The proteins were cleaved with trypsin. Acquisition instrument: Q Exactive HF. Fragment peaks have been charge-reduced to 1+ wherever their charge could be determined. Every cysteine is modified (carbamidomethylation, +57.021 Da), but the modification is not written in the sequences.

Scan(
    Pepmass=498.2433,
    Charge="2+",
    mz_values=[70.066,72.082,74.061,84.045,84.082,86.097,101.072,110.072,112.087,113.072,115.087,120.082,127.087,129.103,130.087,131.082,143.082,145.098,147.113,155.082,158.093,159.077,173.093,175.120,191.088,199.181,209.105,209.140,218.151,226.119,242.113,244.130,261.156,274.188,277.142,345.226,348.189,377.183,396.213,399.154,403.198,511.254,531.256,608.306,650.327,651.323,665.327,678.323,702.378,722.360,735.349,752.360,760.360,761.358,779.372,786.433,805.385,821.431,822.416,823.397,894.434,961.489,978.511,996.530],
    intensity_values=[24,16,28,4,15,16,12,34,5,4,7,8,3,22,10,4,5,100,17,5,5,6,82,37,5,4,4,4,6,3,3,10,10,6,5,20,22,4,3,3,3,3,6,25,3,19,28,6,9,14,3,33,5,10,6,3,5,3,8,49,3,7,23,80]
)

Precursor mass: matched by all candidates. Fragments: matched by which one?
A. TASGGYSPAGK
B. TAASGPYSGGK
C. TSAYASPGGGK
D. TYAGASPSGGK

Answer: B (TAASGPYSGGK). Count of matched b and y ions: 4 for A, 11 for B, 4 for C and 4 for D.

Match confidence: 99%
Annotation: 145.098 = a2, 173.093 = b2, 823.397 = y9, 752.360 = y8, 665.327 = y7, 74.061 = a1, 608.306 = y6, 70.066 = P immonium, 129.103 = y1-H2O, 348.189 = y4, 147.113 = y1, 84.082 = K-NH3 immonium, 244.130 = b3, 130.087 = y1-NH3, 261.156 = y3, 115.087 = int. AA-CO, 159.077 = int. AS, 805.385 = y9-H2O, 155.082 = b2-H2O, 143.082 = int. AA, 131.082 = int. AS-CO, 894.434 = y10, 511.254 = y5, 242.113 = int. SGP, 226.119 = b3-H2O, 403.198 = y9-H2O++